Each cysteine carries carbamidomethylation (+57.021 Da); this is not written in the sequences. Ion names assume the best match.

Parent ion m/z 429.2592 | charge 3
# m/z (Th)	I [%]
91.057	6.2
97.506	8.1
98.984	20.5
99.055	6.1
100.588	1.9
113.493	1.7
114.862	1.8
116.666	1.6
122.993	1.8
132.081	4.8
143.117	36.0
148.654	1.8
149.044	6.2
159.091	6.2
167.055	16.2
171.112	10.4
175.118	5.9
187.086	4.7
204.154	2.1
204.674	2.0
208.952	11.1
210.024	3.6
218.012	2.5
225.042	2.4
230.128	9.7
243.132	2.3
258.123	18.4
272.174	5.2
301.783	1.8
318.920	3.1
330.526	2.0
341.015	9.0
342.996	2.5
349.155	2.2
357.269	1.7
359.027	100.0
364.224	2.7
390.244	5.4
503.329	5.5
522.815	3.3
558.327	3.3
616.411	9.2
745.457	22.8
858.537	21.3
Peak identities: {"y1 +R": 175.118, "y3 +SK": 390.244, "y4 +L": 503.329, "y5 +L": 616.411, "y6 +E": 745.457, "y7 +I": 858.537, "y8^2 +W": 522.815, "y9^2 +A": 558.327, "b2 +AV": 171.112, "y6-18^2": 364.224, "a2": 143.117, "imm W": 159.091}
Rank 1: AVAWIELLSKR - confident, 99%
Modifications: none
Chemical formula: C60H100N16O15
Explained intensity: 33%
Cleavages seen: 8 of 10
Neutral mass: 1284.756 Da
Order taken from the database: A1-V2, S9-K10

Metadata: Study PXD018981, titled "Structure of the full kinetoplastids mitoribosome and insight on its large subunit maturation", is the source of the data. Organisms in this study: Leishmania tarentolae and Trypanosoma cruzi cruzi. Proteolytic enzyme: trypsin. Acquired on Q Exactive.